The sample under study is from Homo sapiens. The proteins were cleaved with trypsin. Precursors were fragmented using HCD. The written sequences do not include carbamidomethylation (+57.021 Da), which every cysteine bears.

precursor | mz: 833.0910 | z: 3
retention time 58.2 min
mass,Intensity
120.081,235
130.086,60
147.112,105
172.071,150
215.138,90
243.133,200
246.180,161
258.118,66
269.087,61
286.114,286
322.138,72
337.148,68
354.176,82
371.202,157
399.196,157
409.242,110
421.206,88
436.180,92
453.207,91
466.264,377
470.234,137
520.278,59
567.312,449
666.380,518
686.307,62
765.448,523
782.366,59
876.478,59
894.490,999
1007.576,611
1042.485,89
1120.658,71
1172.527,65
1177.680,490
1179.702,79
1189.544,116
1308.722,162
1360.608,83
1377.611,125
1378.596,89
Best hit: GNNIASELENFMGLIEVVTGYVK (very strong, 99%)
Formula: C111H177N27O36S; Precursor error: -2.3 ppm; Explained intensity: 93%; Bond coverage: 18 of 22; Measured neutral mass: 2496.251 Da; Stretches of unproven order: G1-N2, S6-E7, L8-N10
Peak assignments: 147.112 is y(1), 246.180 is y(2), 409.242 is y(3), 466.264 is y(4), 567.312 is y(5), 666.380 is y(6), 765.448 is y(7), 894.490 is y(8), 1007.576 is y(9), 1120.658 is y(10), 1177.680 is y(11), 1308.722 is y(12), 172.071 is b(2), 286.114 is b(3), 399.196 is b(4), 470.234 is b(5), 686.307 is b(7), 1042.485 is b(10), 1189.544 is b(11), 1377.611 is b(13), 130.086 is y(1)-17, 876.478 is y(8)-18, 269.087 is b(3)-17, 453.207 is b(5)-17, 782.366 is b(8)-17, 1172.527 is b(11)-17, 258.118 is a(3), 371.202 is a(4), 215.138 is int. EL-28, 243.133 is int. EL, 322.138 is int. TGY, 421.206 is int. VTGY, 120.081 is Imm-F